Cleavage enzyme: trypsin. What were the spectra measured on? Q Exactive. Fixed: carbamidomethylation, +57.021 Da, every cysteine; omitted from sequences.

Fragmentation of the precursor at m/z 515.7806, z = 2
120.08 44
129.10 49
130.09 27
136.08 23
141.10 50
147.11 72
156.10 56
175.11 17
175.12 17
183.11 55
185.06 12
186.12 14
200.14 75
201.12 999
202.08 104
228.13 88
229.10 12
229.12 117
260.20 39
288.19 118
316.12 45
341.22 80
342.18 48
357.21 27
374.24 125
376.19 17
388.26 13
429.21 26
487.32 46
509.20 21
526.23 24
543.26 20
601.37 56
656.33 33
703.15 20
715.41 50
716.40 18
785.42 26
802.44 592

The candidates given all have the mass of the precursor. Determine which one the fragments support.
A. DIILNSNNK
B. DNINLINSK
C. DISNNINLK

Choice C, DISNNINLK. For the b and y ions, the match counts are 3 for A, 1 for B and 8 for C.

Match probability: 99%
Peak assignments: 129.10 is y1-H2O | 130.09 is y1-NH3 | 147.11 is y1 | 200.14 is internal NI-CO | 201.12 is a2 | 202.08 is internal SN | 228.13 is internal NI | 229.12 is b2 | 260.20 is y2 | 316.12 is internal SNN | 341.22 is internal INL | 342.18 is internal NNI | 357.21 is y3-NH3 | 374.24 is y3 | 429.21 is internal ISNN | 487.32 is y4 | 526.23 is b5-H2O | 601.37 is y5 | 715.41 is y6 | 785.42 is y7-NH3 | 802.44 is y7